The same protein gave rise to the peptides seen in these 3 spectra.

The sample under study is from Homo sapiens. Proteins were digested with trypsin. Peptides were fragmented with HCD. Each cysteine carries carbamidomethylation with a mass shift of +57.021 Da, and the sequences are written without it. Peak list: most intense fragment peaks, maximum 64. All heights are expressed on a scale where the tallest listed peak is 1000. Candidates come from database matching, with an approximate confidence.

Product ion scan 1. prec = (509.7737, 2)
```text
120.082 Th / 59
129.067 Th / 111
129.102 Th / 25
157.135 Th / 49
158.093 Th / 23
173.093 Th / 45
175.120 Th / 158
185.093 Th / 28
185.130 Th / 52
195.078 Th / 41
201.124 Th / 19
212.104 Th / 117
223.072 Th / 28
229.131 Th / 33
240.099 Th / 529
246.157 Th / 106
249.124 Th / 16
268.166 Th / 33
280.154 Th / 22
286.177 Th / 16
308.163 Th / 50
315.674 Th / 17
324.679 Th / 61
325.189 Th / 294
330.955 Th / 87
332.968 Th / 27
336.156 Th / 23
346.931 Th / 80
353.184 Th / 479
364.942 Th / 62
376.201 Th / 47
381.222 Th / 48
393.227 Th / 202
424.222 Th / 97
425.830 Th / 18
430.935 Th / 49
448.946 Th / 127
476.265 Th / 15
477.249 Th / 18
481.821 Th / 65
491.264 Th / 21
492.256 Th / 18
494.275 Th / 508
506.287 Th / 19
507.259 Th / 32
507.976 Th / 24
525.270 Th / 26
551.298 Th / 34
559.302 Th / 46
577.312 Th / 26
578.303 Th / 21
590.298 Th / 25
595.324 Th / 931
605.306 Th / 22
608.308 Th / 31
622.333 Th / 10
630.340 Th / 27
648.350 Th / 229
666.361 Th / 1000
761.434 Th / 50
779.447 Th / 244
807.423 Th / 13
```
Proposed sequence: [Gln->pyro-Glu]-QQIATTFAR (prob. 99%)
Assigned peaks:
```text
120.082 Th / 59 "immonium F"
129.067 Th / 111 "?"
129.102 Th / 25 "?"
157.135 Th / 49 "int. IA-CO"
158.093 Th / 23 "y1-NH3"
173.093 Th / 45 "int. AT"
175.120 Th / 158 "y1"
185.093 Th / 28 "?"
185.130 Th / 52 "int. IA"
195.078 Th / 41 "?"
201.124 Th / 19 "?"
212.104 Th / 117 "a2"
223.072 Th / 28 "b2-NH3"
229.131 Th / 33 "y2-NH3"
240.099 Th / 529 "b2"
246.157 Th / 106 "y2"
249.124 Th / 16 "int. TF"
268.166 Th / 33 "int. IAT-H2O"
280.154 Th / 22 "?"
286.177 Th / 16 "int. IAT"
308.163 Th / 50 "?"
315.674 Th / 17 "?"
324.679 Th / 61 "y6-H2O++"
325.189 Th / 294 "a3"
330.955 Th / 87 "?"
332.968 Th / 27 "?"
336.156 Th / 23 "b3-NH3"
346.931 Th / 80 "?"
353.184 Th / 479 "b3"
364.942 Th / 62 "?"
376.201 Th / 47 "y3-NH3"
381.222 Th / 48 "y7-H2O++"
393.227 Th / 202 "y3"
424.222 Th / 97 "b4"
425.830 Th / 18 "?"
430.935 Th / 49 "?"
448.946 Th / 127 "?"
476.265 Th / 15 "y4-H2O"
477.249 Th / 18 "y4-NH3"
481.821 Th / 65 "?"
491.264 Th / 21 "?"
492.256 Th / 18 "?"
494.275 Th / 508 "y4"
506.287 Th / 19 "?"
507.259 Th / 32 "b5-H2O"
507.976 Th / 24 "?"
525.270 Th / 26 "b5"
551.298 Th / 34 "?"
559.302 Th / 46 "?"
577.312 Th / 26 "y5-H2O"
578.303 Th / 21 "y5-NH3"
590.298 Th / 25 "?"
595.324 Th / 931 "y5"
605.306 Th / 22 "?"
608.308 Th / 31 "b6-H2O"
622.333 Th / 10 "?"
630.340 Th / 27 "?"
648.350 Th / 229 "y6-H2O"
666.361 Th / 1000 "y6"
761.434 Th / 50 "y7-H2O"
779.447 Th / 244 "y7"
807.423 Th / 13 "?"
```

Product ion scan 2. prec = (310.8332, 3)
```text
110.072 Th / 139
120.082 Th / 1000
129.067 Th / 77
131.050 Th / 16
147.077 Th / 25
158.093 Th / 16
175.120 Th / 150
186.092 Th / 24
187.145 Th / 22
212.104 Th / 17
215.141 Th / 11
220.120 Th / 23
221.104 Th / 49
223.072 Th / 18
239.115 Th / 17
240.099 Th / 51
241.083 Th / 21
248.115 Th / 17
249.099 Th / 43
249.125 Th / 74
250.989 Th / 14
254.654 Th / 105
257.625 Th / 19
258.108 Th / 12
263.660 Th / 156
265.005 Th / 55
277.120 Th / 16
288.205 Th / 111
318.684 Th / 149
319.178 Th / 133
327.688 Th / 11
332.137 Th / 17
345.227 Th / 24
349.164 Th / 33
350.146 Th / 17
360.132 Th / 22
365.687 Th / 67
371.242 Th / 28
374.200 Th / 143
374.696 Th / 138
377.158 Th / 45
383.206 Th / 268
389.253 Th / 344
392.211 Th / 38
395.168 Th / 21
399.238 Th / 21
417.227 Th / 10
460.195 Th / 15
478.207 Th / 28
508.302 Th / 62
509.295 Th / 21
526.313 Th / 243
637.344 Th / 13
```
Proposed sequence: FEQHTIR (prob. 99%)
Assigned peaks:
```text
110.072 Th / 139 "immonium H"
120.082 Th / 1000 "immonium F"
129.067 Th / 77 "?"
131.050 Th / 16 "?"
147.077 Th / 25 "?"
158.093 Th / 16 "y1-NH3"
175.120 Th / 150 "y1"
186.092 Th / 24 "?"
187.145 Th / 22 "int. TI-CO"
212.104 Th / 17 "?"
215.141 Th / 11 "int. TI"
220.120 Th / 23 "?"
221.104 Th / 49 "int. HT-H2O"
223.072 Th / 18 "?"
239.115 Th / 17 "int. HT"
240.099 Th / 51 "int. EQ-H2O"
241.083 Th / 21 "?"
248.115 Th / 17 "?"
249.099 Th / 43 "?"
249.125 Th / 74 "a2"
250.989 Th / 14 "?"
254.654 Th / 105 "y4-H2O++"
257.625 Th / 19 "?"
258.108 Th / 12 "int. EQ"
263.660 Th / 156 "y4++"
265.005 Th / 55 "?"
277.120 Th / 16 "b2"
288.205 Th / 111 "y2"
318.684 Th / 149 "y5-H2O++"
319.178 Th / 133 "y5-NH3++"
327.688 Th / 11 "y5++"
332.137 Th / 17 "?"
345.227 Th / 24 "?"
349.164 Th / 33 "?"
350.146 Th / 17 "?"
360.132 Th / 22 "?"
365.687 Th / 67 "?"
371.242 Th / 28 "y3-H2O"
374.200 Th / 143 "?"
374.696 Th / 138 "?"
377.158 Th / 45 "int. EQH-H2O"
383.206 Th / 268 "y6-H2O++"
389.253 Th / 344 "y3"
392.211 Th / 38 "y6++"
395.168 Th / 21 "int. EQH"
399.238 Th / 21 "?"
417.227 Th / 10 "?"
460.195 Th / 15 "?"
478.207 Th / 28 "?"
508.302 Th / 62 "y4-H2O"
509.295 Th / 21 "?"
526.313 Th / 243 "y4"
637.344 Th / 13 "y5-NH3"
```

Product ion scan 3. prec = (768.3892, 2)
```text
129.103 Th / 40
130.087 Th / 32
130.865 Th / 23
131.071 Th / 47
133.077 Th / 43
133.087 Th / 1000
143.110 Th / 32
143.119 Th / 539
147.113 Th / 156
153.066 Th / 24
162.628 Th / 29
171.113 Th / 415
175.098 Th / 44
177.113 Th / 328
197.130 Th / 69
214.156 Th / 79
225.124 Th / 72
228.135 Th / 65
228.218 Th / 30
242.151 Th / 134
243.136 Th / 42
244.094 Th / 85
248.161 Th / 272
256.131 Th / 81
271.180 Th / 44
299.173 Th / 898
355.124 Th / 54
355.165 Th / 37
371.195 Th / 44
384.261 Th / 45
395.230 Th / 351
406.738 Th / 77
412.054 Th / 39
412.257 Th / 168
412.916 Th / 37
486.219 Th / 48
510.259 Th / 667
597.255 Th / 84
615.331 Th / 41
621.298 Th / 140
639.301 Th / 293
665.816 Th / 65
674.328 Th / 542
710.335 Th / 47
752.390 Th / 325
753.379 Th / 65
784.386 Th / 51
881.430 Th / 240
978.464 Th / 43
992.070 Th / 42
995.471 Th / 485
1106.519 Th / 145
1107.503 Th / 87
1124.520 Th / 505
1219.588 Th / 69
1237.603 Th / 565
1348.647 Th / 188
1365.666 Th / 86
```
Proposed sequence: AVQLENELEN[Deamidated]FTK (prob. 99%)
Assigned peaks:
```text
129.103 Th / 40 "y1-H2O"
130.087 Th / 32 "y1-NH3"
130.865 Th / 23 "?"
131.071 Th / 47 "?"
133.077 Th / 43 "?"
133.087 Th / 1000 "?"
143.110 Th / 32 "?"
143.119 Th / 539 "a2"
147.113 Th / 156 "y1"
153.066 Th / 24 "?"
162.628 Th / 29 "?"
171.113 Th / 415 "b2"
175.098 Th / 44 "?"
177.113 Th / 328 "?"
197.130 Th / 69 "?"
214.156 Th / 79 "int. QL-CO"
225.124 Th / 72 "int. LE-H2O"
228.135 Th / 65 "int. VQ"
228.218 Th / 30 "?"
242.151 Th / 134 "int. QL"
243.136 Th / 42 "int. LE"
244.094 Th / 85 "int. EN"
248.161 Th / 272 "y2"
256.131 Th / 81 "?"
271.180 Th / 44 "a3"
299.173 Th / 898 "b3"
355.124 Th / 54 "?"
355.165 Th / 37 "?"
371.195 Th / 44 "int. QLE"
384.261 Th / 45 "a4"
395.230 Th / 351 "y3"
406.738 Th / 77 "?"
412.054 Th / 39 "?"
412.257 Th / 168 "b4"
412.916 Th / 37 "?"
486.219 Th / 48 "int. LENE"
510.259 Th / 667 "y4"
597.255 Th / 84 "?"
615.331 Th / 41 "?"
621.298 Th / 140 "y5-H2O"
639.301 Th / 293 "y5"
665.816 Th / 65 "?"
674.328 Th / 542 "y11-H2O++"
710.335 Th / 47 "?"
752.390 Th / 325 "y6"
753.379 Th / 65 "?"
784.386 Th / 51 "b7"
881.430 Th / 240 "y7"
978.464 Th / 43 "?"
992.070 Th / 42 "?"
995.471 Th / 485 "y8"
1106.519 Th / 145 "?"
1107.503 Th / 87 "?"
1124.520 Th / 505 "y9"
1219.588 Th / 69 "y10-H2O"
1237.603 Th / 565 "y10"
1348.647 Th / 188 "y11-NH3"
1365.666 Th / 86 "y11"
```

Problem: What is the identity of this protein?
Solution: Mitofusin-1 (MFN1, Q8IWA4).

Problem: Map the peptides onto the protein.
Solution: FEQHTIR (337-343), QQIATTFAR (671-679), AVQLENELENFTK (719-731).

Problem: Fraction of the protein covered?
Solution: That is 29 of 741 residues, so 4%.